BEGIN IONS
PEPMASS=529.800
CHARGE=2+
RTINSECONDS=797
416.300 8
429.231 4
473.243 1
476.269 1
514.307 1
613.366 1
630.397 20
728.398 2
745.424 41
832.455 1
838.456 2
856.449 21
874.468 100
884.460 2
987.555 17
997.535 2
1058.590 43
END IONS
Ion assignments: y3 416.300, y5-NH3 613.366, y5 630.397, y6-NH3 728.398, y6 745.424, y7-H2O 856.449, y7 874.468, y8 987.555, prec 1058.590
Assignment: AIEDVDKLR 99%
Formula: C45H79N13O16 | Monoisotopic mass: 1057.5768 Da | Precursor neutral mass: 1057.585 Da | Residues the ladder does not order: V5-D6, K7-R9

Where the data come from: The sample under study is from Phytophthora nicotianae. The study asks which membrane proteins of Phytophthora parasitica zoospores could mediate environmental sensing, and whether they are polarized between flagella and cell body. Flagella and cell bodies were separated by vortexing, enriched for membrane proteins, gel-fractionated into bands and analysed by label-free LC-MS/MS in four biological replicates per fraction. Sample details: material: zoospore flagella membrane fraction; time: zoospore stage; medium: V8 liquid medium, then 2% water agar for 7 days, zoospores released in water; extract: membrane-enriched (Mem-PER), SDS-PAGE gel band in-gel tryptic digest. The peptides come from proteins digested with trypsin. Instrument for these spectra: timsTOF Pro.